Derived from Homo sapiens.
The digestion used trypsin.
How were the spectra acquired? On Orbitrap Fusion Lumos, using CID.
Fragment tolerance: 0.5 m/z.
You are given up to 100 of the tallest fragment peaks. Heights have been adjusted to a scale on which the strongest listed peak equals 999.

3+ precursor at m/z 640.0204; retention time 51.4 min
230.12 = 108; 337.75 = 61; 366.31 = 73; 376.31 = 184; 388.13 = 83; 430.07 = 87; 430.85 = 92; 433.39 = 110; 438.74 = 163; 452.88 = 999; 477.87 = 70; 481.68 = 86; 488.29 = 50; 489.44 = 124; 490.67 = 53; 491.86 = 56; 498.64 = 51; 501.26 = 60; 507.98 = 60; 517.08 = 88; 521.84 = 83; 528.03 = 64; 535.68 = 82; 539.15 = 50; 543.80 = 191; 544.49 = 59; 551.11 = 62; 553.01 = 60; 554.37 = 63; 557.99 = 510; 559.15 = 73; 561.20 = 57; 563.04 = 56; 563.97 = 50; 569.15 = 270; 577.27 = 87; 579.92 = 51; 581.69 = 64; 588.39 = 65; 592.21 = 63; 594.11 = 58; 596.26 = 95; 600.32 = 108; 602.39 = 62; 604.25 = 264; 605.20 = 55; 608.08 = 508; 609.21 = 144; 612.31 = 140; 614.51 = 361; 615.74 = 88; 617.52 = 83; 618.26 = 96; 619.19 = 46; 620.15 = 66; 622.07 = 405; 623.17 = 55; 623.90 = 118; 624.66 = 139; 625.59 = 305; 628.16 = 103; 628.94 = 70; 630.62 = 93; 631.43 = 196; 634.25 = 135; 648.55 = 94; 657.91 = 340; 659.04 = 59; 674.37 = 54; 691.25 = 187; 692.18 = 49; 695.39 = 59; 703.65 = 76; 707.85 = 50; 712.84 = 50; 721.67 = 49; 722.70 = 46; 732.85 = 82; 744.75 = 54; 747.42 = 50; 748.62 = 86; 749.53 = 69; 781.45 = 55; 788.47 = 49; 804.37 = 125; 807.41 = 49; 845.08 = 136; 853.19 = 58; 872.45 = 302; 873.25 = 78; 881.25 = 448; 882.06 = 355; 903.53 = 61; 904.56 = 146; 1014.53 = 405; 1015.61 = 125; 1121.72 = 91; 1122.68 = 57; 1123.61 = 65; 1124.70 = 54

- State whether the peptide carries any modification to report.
  Modified: yes (a TMT 6/10/11-plex tag on the N-terminus, a TMT 6/10/11-plex tag on K2 and carbamidomethylation on C11).

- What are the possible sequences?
  [+229.1629]-SK[+229.1629]TEPLISPGC[+57.0215]DR (99%)

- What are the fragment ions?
  b4++ (452.88), b6++ (557.99), y5 (604.25), y5 iso1 (605.20), b7++ (614.51), precursor-H2O+++ (634.25), b8++ (657.91), b2 (674.37), y6 (691.25), y6 iso1 (692.18), y7 (804.37), b12++ (872.45), b4 (904.56), y9 (1014.53), y9 iso1 (1015.61)

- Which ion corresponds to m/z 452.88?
  Peak at m/z 452.88, assigned b4++: the first 4 residues (SKTE), charge 2+.

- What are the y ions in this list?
  y5, y6, y7 and y9.

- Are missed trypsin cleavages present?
  missed=1; after K2.

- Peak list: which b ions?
  b2, b4, b6, b7, b8 and b12.